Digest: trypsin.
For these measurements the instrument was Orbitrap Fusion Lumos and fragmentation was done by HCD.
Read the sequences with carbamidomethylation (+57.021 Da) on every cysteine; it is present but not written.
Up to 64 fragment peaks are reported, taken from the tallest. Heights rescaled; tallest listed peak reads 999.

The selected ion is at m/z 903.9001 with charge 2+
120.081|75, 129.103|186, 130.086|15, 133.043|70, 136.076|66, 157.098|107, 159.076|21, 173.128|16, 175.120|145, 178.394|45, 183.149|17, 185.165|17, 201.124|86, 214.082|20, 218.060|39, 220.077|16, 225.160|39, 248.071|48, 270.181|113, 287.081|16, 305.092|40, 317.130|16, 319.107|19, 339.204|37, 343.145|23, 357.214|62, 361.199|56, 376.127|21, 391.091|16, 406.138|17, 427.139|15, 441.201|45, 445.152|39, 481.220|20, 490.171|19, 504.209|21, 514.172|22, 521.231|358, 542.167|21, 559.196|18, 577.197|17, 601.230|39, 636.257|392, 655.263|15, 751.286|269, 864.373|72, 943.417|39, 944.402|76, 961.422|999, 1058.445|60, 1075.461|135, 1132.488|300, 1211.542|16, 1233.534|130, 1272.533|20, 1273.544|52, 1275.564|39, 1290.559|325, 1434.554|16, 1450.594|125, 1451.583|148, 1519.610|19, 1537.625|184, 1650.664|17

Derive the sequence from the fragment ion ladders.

Neutral mass 1805.786 Da (precursor m/z 903.9001, 2+).

The y ladder begins at 19.018 (water plus a proton) and is read from the C-terminus:
y1 175.120: +156.102 = R
y2 361.199: +186.079 = W
y3 521.231: +160.032 = C(+57.02)
y4 636.257: +115.026 = D
y5 751.286: +115.029 = D
y6 864.373: +113.087 = L/I
y7 961.422: +97.049 = P
y8 1075.461: +114.039 = N
y9 1132.488: +57.027 = G
y10 1233.534: +101.046 = T
y11 1290.559: +57.025 = G
y12 1450.594: +160.035 = C(+57.02)
y13 1537.625: +87.031 = S
Beyond the last y ion, up to the whole peptide (MH+): 269.17 = possibly L/I + R (order not shown)

b series, N-terminal end first, starting from the mass of a proton (1.007):
b? 157.098: +156.091 = possibly R, or G + V (order not shown)
b? 270.181: +113.083 = L/I
b? 357.214: +87.033 = S

Partial sequence: <gap 156.091>LSCGTGNPLDDCWR. Each L may be isoleucine.

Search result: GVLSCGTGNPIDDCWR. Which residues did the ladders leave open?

GV accounts for the 156.091 gap (calc. 156.090).
Calculated mass 1805.783 Da; observed 1805.786 Da.

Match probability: 0.99
Peak annotations:
129.103  a2
133.043  Imm-C(cam)
157.098  b2
159.076  int(GT)
173.128  int(LS-CO)
175.120  y1
201.124  int(LS)
218.060  int(CG)
220.077  int(SC-CO)
248.071  int(SC)
270.181  b3
287.081  int(SCG-H2O)
305.092  int(SCG)
319.107  int(CGT)
339.204  b4-H2O
357.214  b4
361.199  y2
376.127  int(CGTG)
391.091  int(DDC)
406.138  int(SCGT)
441.201  int(PIDD)
504.209  y3-NH3
521.231  y3
601.230  int(PIDDC)
636.257  y4
751.286  y5
864.373  y6
944.402  y7-NH3
961.422  y7
1058.445  y8-NH3
1075.461  y8
1132.488  y9
1233.534  y10
1290.559  y11
1450.594  y12
1519.610  y13-H2O
1537.625  y13